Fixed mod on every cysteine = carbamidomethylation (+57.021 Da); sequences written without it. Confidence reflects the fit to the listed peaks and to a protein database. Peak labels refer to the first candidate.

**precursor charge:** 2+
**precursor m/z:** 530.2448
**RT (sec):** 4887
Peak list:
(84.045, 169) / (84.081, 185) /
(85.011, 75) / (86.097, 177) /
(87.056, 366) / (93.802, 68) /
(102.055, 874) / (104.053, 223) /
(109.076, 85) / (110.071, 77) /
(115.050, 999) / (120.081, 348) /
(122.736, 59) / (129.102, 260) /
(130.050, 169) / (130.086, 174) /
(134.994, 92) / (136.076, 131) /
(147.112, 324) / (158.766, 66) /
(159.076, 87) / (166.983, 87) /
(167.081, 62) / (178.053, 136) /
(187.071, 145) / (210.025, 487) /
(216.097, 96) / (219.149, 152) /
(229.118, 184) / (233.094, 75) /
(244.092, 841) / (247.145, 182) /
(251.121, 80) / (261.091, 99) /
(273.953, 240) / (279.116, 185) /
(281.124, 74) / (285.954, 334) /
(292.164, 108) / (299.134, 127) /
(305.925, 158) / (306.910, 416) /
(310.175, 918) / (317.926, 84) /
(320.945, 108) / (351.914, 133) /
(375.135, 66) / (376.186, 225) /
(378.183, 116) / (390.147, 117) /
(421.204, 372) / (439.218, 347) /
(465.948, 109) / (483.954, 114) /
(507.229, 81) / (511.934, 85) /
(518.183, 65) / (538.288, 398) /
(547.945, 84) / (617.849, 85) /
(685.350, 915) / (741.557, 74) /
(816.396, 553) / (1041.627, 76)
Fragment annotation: 84.045 [imm E-H2O]; 84.081 [imm K-NH3]; 87.056 [a2]; 102.055 [imm E]; 104.053 [imm M]; 115.050 [b2]; 120.081 [imm F]; 129.102 [y1-H2O]; 130.086 [y1-NH3]; 136.076 [imm Y]; 147.112 [y1]; 159.076 [internal GE-CO]; 187.071 [internal GE]; 216.097 [a3]; 219.149 [internal FV-CO]; 229.118 [internal VE]; 233.094 [internal EM-CO]; 244.092 [b3]; 247.145 [internal FV]; 251.121 [internal MF-CO]; 261.091 [internal EM]; 279.116 [internal MF]; 292.164 [y2-H2O]; 310.175 [y2]; 375.135 [b4]; 376.186 [internal FVE]; 378.183 [internal MFV]; 421.204 [y3-H2O]; 439.218 [y3]; 507.229 [internal EMFV]; 538.288 [y4]; 685.350 [y5]; 816.396 [y6]
First choice: GGEMFVEYK
Reliability: secure
Alternatives: -
Molecular formula: C48H70N10O15S | Precursor error: +0.7 ppm | Cleavages seen: 7 of 8 | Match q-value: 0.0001 | Source protein: Trans-sialidase (C3747_268g35, A0A2V2VFM9) | Protein positions: 14-22 | Precursor neutral mass: 1058.475 Da | Order not shown by the fragments: none

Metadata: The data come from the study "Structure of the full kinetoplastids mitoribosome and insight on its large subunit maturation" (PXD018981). Species in the dataset: Leishmania tarentolae and Trypanosoma cruzi cruzi. Peptides were produced with trypsin as the protease. Mass spectrometer: Q Exactive.